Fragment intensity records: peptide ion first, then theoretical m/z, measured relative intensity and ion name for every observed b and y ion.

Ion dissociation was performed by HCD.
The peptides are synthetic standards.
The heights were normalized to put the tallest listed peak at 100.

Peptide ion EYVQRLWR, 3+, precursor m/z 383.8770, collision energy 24
• 175.119	6 y1
• 315.695	27 y4 2+
• 361.198	6 y2
• 379.725	100 y5 2+
• 429.259	85 y6 2+
• 474.282	5 y3
• 510.791	9 y7 2+

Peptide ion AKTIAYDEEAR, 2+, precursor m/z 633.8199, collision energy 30
• 200.139	58 b2
• 246.156	9 y2
• 301.187	23 b3
• 414.271	7 b4
• 485.308	6 b5
• 504.241	15 y4
• 598.301	14 y10 2+
• 619.268	10 y5
• 782.332	35 y6
• 853.369	75 y7
• 966.453	47 y8
• 1067.500	100 y9

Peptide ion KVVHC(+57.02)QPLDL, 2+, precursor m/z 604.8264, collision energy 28
• 132.102	6 y1
• 228.171	3 b2
• 247.129	23 y2
• 327.239	12 b3
• 360.213	2 y3
• 376.697	24 b6 2+
• 425.224	43 b7 2+
• 457.266	38 y4
• 464.298	16 b4
• 481.766	56 b8 2+
• 539.279	100 b9 2+
• 585.324	3 y5
• 624.329	7 b5
• 745.355	2 y6
• 752.387	39 b6
• 882.414	9 y7
• 962.524	12 b8
• 981.482	3 y8
• 1077.551	5 b9
• 1080.551	2 y9

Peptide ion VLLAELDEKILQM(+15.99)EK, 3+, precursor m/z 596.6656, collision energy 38
• 147.113	19 y1
• 213.160	100 b2
• 276.155	14 y2
• 326.244	9 b3
• 397.281	1 b4
• 423.191	31 y3
• 453.260	6 y7 2+
• 517.781	9 y8 2+
• 551.249	22 y4
• 575.295	13 y9 2+
• 631.837	23 y10 2+
• 664.333	62 y5
• 696.358	16 y11 2+
• 731.877	31 y12 2+
• 756.921	13 b13 2+
• 777.417	38 y6
• 788.419	30 y13 2+
• 844.961	5 y14 2+
• 905.512	18 y7
• 1034.555	16 y8
• 1149.582	22 y9
• 1262.666	9 y10
• 1391.709	5 y11
• 1462.746	3 y12

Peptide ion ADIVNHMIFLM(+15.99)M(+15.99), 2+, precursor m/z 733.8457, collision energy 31
• 166.053	45 y1
• 187.071	3 b2
• 300.155	23 b3
• 313.089	100 y2
• 399.224	4 b4
• 426.173	26 y3
• 513.267	6 b5
• 521.263	7 b9 2+
• 573.241	13 y4
• 650.326	30 b6
• 651.323	4 b11 2+
• 781.366	41 b7
• 894.450	48 b8
• 1041.519	43 b9
• 1068.468	5 y8
• 1154.603	27 b10
• 1301.638	5 b11

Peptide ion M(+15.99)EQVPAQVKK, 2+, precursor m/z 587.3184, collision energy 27
• 147.113	6 y1
• 275.208	10 y2
• 277.085	20 b2
• 374.276	4 y3
• 405.144	38 b3
• 449.279	3 y8 2+
• 502.335	2 y4
• 504.212	33 b4
• 573.372	3 y5
• 670.425	100 y6
• 769.493	23 y7
• 800.361	3 b7
• 897.552	20 y8
• 899.429	8 b8
• 1026.594	4 y9

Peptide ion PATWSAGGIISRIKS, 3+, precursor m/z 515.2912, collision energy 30
• 106.050	10 y1
• 169.097	51 b2
• 234.145	11 y2
• 270.145	25 b3
• 347.229	2 y3
• 352.227	28 y6 2+
• 408.769	9 y7 2+
• 437.279	7 y8 2+
• 456.224	5 b4
• 465.790	18 y9 2+
• 501.309	15 y10 2+
• 543.256	9 b5
• 544.825	36 y11 2+
• 590.362	71 y5
• 599.322	8 b12 2+
• 614.293	2 b6
• 637.864	32 y12 2+
• 655.864	3 b13 2+
• 688.388	69 y13 2+
• 703.446	100 y6
• 719.912	2 b14 2+
• 723.907	47 y14 2+
• 728.336	23 b8
• 816.530	9 y7
• 841.420	12 b9
• 873.552	12 y8
• 930.573	30 y9
• 1001.610	12 y10
• 1088.642	22 y11

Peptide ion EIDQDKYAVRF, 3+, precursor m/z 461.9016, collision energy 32
• 166.086	26 y1
• 322.187	19 y2
• 392.229	9 y6 2+
• 421.256	44 y3
• 449.743	11 y7 2+
• 492.293	96 y4
• 513.772	6 y8 2+
• 571.285	55 y9 2+
• 627.828	3 y10 2+
• 655.356	100 y5
• 783.451	16 y6
• 898.478	21 y7

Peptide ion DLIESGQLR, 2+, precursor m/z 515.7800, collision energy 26
• 175.119	2 y1
• 229.118	47 b2
• 288.203	3 y2
• 342.202	17 b3
• 401.725	23 y7 2+
• 416.262	1 y3
• 458.267	1 y8 2+
• 471.245	5 b4
• 473.283	14 y4
• 558.277	2 b5
• 560.315	50 y5
• 689.358	100 y6
• 802.442	43 y7

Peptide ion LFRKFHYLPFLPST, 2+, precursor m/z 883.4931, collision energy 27
• 207.098	4 y2
• 304.150	70 y3
• 417.234	9 y4
• 553.319	16 b8 2+
• 601.845	7 b9 2+
• 661.356	29 y6
• 675.380	37 b10 2+
• 692.424	4 b5
• 731.922	100 b11 2+
• 774.440	5 y7
• 780.448	8 b12 2+
• 823.964	7 b13 2+
• 829.483	6 b6
• 992.547	8 b7
• 1074.562	2 y9
• 1105.630	44 b8
• 1202.683	2 b9
• 1349.725	9 y11
• 1462.836	40 b11

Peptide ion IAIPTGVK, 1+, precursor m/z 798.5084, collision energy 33
• 147.113	4 y1
• 185.128	8 b2
• 246.181	2 y2
• 298.213	2 b3
• 303.203	11 y3
• 395.265	2 b4
• 404.250	5 y4
• 501.303	100 y5
• 553.334	1 b6
• 614.387	11 y6
• 652.403	3 b7
• 685.424	3 y7

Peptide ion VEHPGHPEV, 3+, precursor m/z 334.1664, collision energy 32
• 118.086	35 y1
• 183.592	7 b3 2+
• 229.118	62 b2
• 247.129	12 y2
• 318.161	7 y6 2+
• 329.159	13 b6 2+
• 344.182	100 y3
• 366.177	46 b3
• 386.690	7 y7 2+
• 442.206	4 b8 2+
• 463.230	17 b4
• 481.241	12 y4
• 520.251	12 b5
• 538.262	8 y5
• 635.315	76 y6
• 657.310	24 b6

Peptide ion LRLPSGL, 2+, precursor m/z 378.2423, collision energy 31
• 132.102	86 y1
• 189.123	61 y2
• 270.192	52 b2
• 373.208	15 y4
• 383.277	60 b3
• 567.361	45 b5
• 624.383	100 b6
• 642.393	16 y6